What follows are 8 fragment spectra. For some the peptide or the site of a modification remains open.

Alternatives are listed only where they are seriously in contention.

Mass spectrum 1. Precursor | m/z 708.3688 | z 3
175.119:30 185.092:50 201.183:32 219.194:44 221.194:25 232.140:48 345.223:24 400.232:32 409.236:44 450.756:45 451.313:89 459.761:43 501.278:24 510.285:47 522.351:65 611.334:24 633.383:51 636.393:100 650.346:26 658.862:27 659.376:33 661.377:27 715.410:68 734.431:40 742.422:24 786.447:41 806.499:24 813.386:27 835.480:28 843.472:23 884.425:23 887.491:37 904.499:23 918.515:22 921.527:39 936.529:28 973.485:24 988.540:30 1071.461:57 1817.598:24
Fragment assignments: no ion series assigned
ID: unassigned

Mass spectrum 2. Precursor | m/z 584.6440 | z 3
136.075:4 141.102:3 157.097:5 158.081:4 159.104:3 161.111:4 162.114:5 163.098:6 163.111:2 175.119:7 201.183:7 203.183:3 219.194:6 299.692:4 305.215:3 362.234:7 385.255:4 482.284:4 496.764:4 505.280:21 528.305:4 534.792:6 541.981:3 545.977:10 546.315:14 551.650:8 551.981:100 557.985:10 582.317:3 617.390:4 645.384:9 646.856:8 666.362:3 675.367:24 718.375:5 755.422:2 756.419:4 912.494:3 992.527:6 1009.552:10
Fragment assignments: y1 = 175.12, y5 2+ = 299.69, whole tag = 305.22, b1 = 362.23, y3 = 385.26, y10-H3PO4 2+ = 505.28, b3-H2O = 528.31, b3 = 546.32, precursor-H3PO4 3+ = 551.98, a4 = 617.39, b4 = 645.38, y13-H3PO4 2+ = 646.86, y10-H3PO4 = 1009.55
ID: [+304.2054]-GPSVPSTGS[+79.9663]GRPLR, probability 45% or [+304.2054]-GPSVPS[+79.9663]TGSGRPLR, probability 30% or [+304.2054]-GPSVPST[+79.9663]GSGRPLR, probability 15%
The peaks do not settle the modification site.

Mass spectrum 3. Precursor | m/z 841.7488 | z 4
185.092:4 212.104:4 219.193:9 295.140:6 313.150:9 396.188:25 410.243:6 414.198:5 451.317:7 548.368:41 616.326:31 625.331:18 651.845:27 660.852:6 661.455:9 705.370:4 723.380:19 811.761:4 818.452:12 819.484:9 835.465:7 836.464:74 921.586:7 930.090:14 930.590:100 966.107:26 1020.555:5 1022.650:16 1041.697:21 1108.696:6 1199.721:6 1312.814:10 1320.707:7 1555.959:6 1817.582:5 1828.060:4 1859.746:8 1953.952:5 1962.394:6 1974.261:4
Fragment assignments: no ion series assigned
ID: not identified

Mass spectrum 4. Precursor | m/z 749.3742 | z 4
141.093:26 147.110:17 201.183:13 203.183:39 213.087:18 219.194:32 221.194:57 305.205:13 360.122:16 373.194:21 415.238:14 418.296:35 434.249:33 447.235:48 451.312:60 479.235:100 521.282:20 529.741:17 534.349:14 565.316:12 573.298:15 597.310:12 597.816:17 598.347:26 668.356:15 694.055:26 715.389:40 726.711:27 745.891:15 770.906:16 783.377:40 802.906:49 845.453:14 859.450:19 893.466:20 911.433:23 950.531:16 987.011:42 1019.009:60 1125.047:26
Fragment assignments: int. DP = 213.09, whole tag = 305.21, int. PDM[+15.9949] = 360.12, y3 2+ = 373.19, b1 = 434.25, y5-CH4SO 2+ = 447.24, y1 = 451.31, y5 2+ = 479.24, b2 = 521.28, y2-CH4SO = 534.35, y2 = 598.35, b3 = 668.36, b7 2+ = 745.89, b4 = 783.38, b8 2+ = 802.91, b9 2+ = 859.45, y5-CH4SO = 893.47, b5 = 911.43, b12 2+ = 1019.01, b14 2+ = 1125.05
ID: [+304.2054]-ESFDQM[+15.9949]K[+304.2054]NIFGDPDM[+15.9949]M[+15.9949]K[+304.2054] at M+1, probability 98%
Formula: C108[13C]21H205N30[15N]3O41S3

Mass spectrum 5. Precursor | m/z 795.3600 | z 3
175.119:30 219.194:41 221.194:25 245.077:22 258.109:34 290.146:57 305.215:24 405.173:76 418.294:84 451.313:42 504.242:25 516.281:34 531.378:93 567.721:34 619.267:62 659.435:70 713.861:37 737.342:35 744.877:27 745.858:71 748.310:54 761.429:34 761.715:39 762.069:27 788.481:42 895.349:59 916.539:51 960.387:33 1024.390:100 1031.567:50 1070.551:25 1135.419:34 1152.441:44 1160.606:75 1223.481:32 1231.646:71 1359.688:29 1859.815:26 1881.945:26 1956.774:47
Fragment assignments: y1 = 175.12, int. DE = 245.08, int. QE = 258.11, y2 = 290.15, whole tag = 305.22, y3 = 405.17, b1 = 418.29, y4 = 504.24, b2 = 531.38, y9-H2O 2+ = 567.72, y5 = 619.27, b3 = 659.44, y6 = 748.31, b4 = 788.48, y7 = 895.35, b5 = 916.54, y8-CH4SO = 960.39, y8 = 1024.39, b6 = 1031.57, y9-NH3 = 1135.42, y9 = 1152.44, b7 = 1160.61, y10 = 1223.48, b8 = 1231.65, b9 = 1359.69
ID: [+304.2054]-LLQEQDEAQEM[+15.9949]EDVDDR at M+1, probability 99%
Formula: C89[13C]7H155N26[15N]O41S

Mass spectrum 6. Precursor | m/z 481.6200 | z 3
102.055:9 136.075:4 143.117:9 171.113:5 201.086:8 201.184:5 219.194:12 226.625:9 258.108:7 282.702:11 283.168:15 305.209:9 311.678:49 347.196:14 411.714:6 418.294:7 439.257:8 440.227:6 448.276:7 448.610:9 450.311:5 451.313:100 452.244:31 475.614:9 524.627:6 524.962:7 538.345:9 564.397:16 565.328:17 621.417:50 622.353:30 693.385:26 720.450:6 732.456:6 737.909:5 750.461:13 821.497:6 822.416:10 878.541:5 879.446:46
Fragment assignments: imm E = 102.06, int. LG-CO = 143.12, int. LG = 171.11, int. AE = 201.09, int. GAE = 258.11, y2 2+ = 282.70, whole tag = 305.21, y1 = 451.31, b1 = 452.24, precursor-H2O 3+ = 475.61, y2 = 564.40, b2 = 565.33, y3 = 621.42, b3 = 622.35, b4 = 693.39, y4-H2O = 732.46, y4 = 750.46, y5 = 821.50, b6 = 879.45
ID: [+304.2054]-M[+15.9949]LGAEGLK[+304.2054], probability 99%
Formula: C49[13C]14H111N15[15N]2O18S

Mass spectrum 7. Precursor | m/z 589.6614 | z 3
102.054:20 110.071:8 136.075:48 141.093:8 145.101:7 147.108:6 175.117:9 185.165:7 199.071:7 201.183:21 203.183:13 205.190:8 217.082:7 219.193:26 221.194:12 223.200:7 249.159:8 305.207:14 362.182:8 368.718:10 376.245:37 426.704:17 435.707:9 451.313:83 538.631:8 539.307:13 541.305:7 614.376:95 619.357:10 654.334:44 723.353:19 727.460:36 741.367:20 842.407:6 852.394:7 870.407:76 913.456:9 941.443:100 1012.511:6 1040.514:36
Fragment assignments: imm E = 102.05, imm Y = 136.08, int. SE-H2O = 199.07, int. SE = 217.08, whole tag = 305.21, b1 = 376.25, y1 = 451.31, b2 = 539.31, y2 = 614.38, b3 = 654.33, b4-H2O = 723.35, y3 = 727.46, b4 = 741.37, a5 = 842.41, b5-H2O = 852.39, b5 = 870.41, a6 = 913.46, b6 = 941.44, a7 = 1012.51, b7 = 1040.51
ID: [+304.2054]-AYDSEAVLYK[+304.2054], probability 99%
Formula: C67[13C]14H127N17[15N]2O24

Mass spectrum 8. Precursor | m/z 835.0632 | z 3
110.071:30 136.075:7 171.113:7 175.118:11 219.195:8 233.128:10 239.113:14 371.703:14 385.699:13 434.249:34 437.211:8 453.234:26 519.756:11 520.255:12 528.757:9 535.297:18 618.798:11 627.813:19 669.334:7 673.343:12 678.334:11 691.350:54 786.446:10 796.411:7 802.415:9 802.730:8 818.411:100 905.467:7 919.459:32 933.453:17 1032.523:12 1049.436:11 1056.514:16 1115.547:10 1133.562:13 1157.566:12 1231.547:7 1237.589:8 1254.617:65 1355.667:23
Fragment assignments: imm H = 110.07, imm Y = 136.08, y1 = 175.12, int. TH = 239.11, b1 = 434.25, int. TPTH = 437.21, y9-H2O 2+ = 519.76, y9-NH3 2+ = 520.26, y9 2+ = 528.76, b2 = 535.30, y11-H2O 2+ = 618.80, y11 2+ = 627.81, y12-H2O 2+ = 669.33, y12 2+ = 678.33, b4-H3PO4 = 691.35, precursor-H3PO4 3+ = 802.42, y7 = 818.41, y8 = 919.46, b6 = 1049.44, y9 = 1056.51, y10 = 1157.57, b8-H2O = 1231.55, y11-NH3 = 1237.59, y11 = 1254.62, y12 = 1355.67
ID: [+304.2054]-ETSS[+79.9663]PYVTPTHTPQSSPFR, probability 65% or [+304.2054]-ETS[+79.9663]SPYVTPTHTPQSSPFR, probability 25% or [+304.2054]-ETSSPY[+79.9663]VTPTHTPQSSPFR, probability 5%
The peaks do not settle the modification site.

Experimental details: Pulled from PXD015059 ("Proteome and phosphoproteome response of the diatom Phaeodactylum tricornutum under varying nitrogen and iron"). Taxon: Phaeodactylum tricornutum. Instrument used: LTQ Orbitrap Velos.